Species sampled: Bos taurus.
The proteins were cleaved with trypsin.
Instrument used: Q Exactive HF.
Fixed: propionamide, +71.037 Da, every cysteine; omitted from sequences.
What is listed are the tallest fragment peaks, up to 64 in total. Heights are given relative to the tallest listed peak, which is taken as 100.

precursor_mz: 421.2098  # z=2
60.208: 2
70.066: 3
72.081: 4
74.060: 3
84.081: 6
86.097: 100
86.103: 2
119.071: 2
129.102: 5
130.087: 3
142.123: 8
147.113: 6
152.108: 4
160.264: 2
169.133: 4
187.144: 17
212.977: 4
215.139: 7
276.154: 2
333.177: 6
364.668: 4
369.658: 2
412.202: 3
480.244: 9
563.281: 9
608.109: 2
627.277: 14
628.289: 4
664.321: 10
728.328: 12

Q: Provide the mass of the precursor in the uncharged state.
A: The neutral mass is 840.405 Da, from (m/z − 1.00728) × 2.

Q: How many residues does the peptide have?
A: 7 residues.

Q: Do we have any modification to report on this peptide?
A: Reportable modification: yes; oxidation on M3.

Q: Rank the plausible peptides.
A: LTM[Oxidation]FGEK
Reliability: 0.99

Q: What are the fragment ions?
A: 74.06 imm(T); 84.08 imm(K-NH3); 86.10 imm(L/I); 129.10 y1-H2O; 130.09 y1-NH3; 147.11 y1; 187.14 a2; 215.14 b2; 276.15 y2; 333.18 y3; 364.67 y6^2; 412.20 precursor-H2O^2; 480.24 y4; 563.28 y5-CH4SO; 627.28 y5; 728.33 y6